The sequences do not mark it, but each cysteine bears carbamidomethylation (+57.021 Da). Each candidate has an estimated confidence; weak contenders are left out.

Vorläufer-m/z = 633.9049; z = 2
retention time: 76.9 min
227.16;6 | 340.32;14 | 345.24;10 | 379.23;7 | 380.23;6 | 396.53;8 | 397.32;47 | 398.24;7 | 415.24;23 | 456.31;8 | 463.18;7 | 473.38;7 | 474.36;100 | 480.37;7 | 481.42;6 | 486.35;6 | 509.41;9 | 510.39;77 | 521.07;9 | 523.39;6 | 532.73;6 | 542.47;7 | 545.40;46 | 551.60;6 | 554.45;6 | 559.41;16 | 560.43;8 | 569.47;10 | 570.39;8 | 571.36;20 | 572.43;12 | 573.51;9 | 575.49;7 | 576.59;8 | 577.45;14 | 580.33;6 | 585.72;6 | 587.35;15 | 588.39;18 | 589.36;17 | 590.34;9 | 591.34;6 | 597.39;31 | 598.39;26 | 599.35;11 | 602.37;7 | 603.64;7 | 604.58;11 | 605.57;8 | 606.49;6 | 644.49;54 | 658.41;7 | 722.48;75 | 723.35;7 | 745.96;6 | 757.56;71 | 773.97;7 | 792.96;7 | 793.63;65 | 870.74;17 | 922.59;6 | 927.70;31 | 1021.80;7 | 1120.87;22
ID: [+27.9949]-VVLGLIVAEVVK
Conf.: 0.90
Could also be: n/a
Modifications: formylation on the N-terminus
Molecular formula: C60H107N13O16
Precursor error: -0.5 ppm
Cleavages seen: 10 of 11
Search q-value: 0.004
Annotated peaks: 227.16 (b2) | 340.32 (b3) | 345.24 (y3) | 397.32 (b4) | 398.24 (b4 iso1) | 456.31 (y4-H2O) | 474.36 (y4) | 510.39 (b5) | 521.07 (y10++) | 545.40 (y5) | 644.49 (y6) | 722.48 (b7) | 723.35 (b7 iso1) | 757.56 (y7) | 793.63 (b8) | 870.74 (y8) | 922.59 (b9) | 927.70 (y9) | 1021.80 (b10) | 1120.87 (b11)

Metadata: The peptides result from digestion with trypsin. Expect fragment mass errors of up to 0.5 m/z.